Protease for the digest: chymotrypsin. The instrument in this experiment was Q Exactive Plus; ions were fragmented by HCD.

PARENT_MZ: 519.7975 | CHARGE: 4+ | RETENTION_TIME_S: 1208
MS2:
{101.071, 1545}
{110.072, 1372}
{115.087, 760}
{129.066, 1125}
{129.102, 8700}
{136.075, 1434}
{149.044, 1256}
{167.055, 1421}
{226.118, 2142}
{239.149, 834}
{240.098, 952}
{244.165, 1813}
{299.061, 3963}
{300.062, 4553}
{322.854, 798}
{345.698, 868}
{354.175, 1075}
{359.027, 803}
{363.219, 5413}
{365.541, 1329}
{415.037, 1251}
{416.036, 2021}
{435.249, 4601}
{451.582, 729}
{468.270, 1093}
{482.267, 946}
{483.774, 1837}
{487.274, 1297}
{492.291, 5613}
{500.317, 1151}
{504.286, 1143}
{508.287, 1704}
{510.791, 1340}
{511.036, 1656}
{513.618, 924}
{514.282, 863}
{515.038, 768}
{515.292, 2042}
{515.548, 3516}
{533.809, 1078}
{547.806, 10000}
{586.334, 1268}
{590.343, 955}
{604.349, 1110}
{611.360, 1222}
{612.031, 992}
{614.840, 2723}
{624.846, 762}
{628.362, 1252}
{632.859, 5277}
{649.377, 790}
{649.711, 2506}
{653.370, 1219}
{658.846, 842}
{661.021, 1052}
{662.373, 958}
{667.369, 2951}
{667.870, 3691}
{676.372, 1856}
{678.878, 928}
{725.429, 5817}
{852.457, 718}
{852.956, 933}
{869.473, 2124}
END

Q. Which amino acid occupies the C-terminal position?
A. K, lysine.

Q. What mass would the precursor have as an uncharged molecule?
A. A neutral mass of 2075.161 Da follows from (m/z − 1.00728) × 4.

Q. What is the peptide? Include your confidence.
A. KRRGELEPQLGSPQQKPK, probability 99%

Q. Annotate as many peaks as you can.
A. Imm-Q 101.071, y1-18 129.102, internal-PQ 226.118, y2 244.165, b8^3 322.854, internal-PQQ 354.175, y6^2 363.219, b9^3 365.541, b7^2 435.249, b8^2 483.774, y4 500.317, precursor-18^4 515.292, precursor-17^4 515.548, b9^2 547.806, b10^2 604.349, y5-17 611.360, b11^2 632.859, b12-18^2 667.369, b12-17^2 667.870, b12^2 676.372, y6 725.429, b7-17 852.457, b15^2 852.956, y8 869.473

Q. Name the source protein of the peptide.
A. von Willebrand factor A domain-containing protein 8 (VWA8, A3KMH1), residues 1696 to 1713.

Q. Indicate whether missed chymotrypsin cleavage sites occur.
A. Uncut after L6 and L10; total 2.

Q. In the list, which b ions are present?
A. b7, b8, b9, b10, b11, b12 and b15.

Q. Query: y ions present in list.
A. y2, y4, y6 and y8.